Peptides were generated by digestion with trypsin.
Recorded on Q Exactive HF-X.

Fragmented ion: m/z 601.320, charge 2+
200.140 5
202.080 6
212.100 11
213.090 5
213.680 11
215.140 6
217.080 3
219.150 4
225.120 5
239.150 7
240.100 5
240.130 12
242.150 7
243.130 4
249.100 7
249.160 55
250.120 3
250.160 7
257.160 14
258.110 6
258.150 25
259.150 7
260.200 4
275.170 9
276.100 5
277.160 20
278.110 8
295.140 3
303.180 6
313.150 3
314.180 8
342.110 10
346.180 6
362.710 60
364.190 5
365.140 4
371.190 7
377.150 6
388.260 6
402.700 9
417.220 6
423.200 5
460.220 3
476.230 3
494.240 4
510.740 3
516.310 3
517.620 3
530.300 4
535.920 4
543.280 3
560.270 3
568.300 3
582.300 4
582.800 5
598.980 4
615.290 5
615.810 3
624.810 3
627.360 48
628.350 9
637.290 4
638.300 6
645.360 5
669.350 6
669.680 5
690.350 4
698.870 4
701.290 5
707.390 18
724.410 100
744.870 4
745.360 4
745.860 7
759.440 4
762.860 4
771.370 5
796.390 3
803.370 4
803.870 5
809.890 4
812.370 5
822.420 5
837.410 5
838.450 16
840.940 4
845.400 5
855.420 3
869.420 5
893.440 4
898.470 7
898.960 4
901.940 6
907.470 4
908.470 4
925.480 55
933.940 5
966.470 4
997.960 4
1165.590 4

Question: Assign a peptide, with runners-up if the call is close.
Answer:
* LYSNPPLNGAR (0.99)

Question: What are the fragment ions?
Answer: 202.080 (int(SN)), 249.160 (a2), 277.160 (b2), 303.180 (y3), 314.180 (y6++), 346.180 (b3-H2O), 362.710 (y7++), 364.190 (b3), 417.220 (y4), 460.220 (b4-H2O), 530.300 (y5), 627.360 (y6), 707.390 (y7-NH3), 724.410 (y7), 838.450 (y8), 907.470 (y9-H2O), 908.470 (y9-NH3), 925.480 (y9)

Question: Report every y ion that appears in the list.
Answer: y3, y4, y5, y6, y7, y8 and y9.